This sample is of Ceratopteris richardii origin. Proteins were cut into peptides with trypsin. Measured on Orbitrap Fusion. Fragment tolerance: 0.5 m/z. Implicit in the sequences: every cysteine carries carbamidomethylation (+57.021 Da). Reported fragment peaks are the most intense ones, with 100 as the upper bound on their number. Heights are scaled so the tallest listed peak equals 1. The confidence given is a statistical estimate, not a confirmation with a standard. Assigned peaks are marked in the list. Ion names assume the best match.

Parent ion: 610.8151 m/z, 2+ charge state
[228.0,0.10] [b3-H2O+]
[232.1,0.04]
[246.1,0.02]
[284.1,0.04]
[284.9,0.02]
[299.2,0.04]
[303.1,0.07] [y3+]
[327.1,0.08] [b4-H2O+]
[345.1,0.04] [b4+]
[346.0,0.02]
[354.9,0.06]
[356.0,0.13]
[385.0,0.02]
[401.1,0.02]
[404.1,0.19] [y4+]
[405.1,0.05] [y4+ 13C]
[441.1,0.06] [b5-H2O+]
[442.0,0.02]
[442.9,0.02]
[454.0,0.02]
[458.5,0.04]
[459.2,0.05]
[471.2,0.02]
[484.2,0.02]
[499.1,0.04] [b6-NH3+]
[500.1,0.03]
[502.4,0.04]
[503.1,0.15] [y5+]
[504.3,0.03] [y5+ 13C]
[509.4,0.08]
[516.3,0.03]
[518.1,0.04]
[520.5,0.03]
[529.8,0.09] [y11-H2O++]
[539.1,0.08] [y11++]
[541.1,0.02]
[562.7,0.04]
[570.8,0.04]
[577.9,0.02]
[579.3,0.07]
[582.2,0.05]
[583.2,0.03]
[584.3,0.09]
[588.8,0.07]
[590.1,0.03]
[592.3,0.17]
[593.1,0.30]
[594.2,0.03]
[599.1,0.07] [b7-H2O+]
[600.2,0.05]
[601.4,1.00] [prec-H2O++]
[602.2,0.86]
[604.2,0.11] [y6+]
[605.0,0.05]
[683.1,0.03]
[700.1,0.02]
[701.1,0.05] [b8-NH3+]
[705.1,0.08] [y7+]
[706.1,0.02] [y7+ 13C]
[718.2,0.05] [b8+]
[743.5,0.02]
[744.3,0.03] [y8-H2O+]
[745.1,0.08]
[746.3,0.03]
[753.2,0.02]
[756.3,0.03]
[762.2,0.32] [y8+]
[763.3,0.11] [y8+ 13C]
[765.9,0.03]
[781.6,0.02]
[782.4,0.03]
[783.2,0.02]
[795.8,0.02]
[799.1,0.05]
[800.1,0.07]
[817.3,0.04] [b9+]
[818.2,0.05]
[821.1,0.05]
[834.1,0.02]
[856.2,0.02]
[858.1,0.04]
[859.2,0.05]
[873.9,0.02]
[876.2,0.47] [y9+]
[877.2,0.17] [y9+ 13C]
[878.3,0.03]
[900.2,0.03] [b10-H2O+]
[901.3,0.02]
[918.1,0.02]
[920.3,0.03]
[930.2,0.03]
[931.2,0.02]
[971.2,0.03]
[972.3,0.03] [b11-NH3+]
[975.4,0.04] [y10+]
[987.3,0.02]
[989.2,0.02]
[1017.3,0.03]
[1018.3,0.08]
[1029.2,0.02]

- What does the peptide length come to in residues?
  The peptide is 13 residues long.

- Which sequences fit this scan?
  SGTVNGTTVTAGR (confidence 99%)

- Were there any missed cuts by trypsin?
  The peptide contains none.

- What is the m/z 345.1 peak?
  m/z 345.1 represents b4+, namely the first 4 residues (SGTV), charge 1+.

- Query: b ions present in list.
  b4, b8 and b9.

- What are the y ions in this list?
  y3, y4, y5, y6, y7, y8, y9, y10 and y11.